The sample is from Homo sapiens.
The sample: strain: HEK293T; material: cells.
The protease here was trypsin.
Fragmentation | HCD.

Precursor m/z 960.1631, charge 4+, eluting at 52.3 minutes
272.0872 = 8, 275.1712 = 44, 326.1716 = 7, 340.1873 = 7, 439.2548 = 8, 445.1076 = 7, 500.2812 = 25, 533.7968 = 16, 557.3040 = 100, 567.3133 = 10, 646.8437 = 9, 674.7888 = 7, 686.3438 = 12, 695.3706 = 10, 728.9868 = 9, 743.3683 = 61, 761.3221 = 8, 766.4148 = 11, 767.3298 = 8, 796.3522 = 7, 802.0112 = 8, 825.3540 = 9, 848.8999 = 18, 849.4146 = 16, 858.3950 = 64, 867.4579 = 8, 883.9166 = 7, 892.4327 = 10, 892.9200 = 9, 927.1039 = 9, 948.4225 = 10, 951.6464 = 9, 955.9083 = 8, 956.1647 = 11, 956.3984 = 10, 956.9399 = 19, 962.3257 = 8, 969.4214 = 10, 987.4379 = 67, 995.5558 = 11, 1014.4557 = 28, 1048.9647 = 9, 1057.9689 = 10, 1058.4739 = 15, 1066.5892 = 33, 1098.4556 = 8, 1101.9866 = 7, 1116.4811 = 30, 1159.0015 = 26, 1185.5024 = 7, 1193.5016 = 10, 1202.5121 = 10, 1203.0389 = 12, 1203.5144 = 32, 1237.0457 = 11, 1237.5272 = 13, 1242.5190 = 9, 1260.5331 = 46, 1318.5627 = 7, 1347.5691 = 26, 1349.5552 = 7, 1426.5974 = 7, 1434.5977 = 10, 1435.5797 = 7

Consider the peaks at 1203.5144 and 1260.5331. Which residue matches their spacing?
The step is 57.0187; glycine (G) has residue mass 57.0215 and matches it.

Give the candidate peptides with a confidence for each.
LPEVQQATKAPESSDDSEDSSDSSSGSEEDGEGPQGAK
P(correct): 99%
Runners-up: none close

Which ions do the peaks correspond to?
y3: 275.1712
internal PEV: 326.1716
b3: 340.1873
b4: 439.2548
y5: 500.2812
b10^2+: 533.7968
y6: 557.3040
b5: 567.3133
b12^2+: 646.8437
y7: 686.3438
b6: 695.3706
y8: 743.3683
y16^2+: 761.3221
b7: 766.4148
b16^2+: 848.8999
y9: 858.3950
b8: 867.4579
b17-NH3^2+: 883.9166
b18-NH3^2+: 948.4225
precursor-NH3^4+: 955.9083
precursor-NH3^4+ 13C: 956.1647
b18^2+: 956.9399
y10-H2O: 969.4214
y10: 987.4379
b9: 995.5558
b19^2+: 1014.4557
b20-H2O^2+: 1048.9647
b20^2+: 1057.9689
b20^2+ 13C: 1058.4739
b10: 1066.5892
y11: 1116.4811
b22^2+: 1159.0015
y12-H2O: 1185.5024
b23-H2O^2+: 1193.5016
b23^2+: 1202.5121
y12: 1203.5144
b24-NH3^2+: 1237.5272
y13-H2O: 1242.5190
y13: 1260.5331
y14: 1347.5691
y15: 1434.5977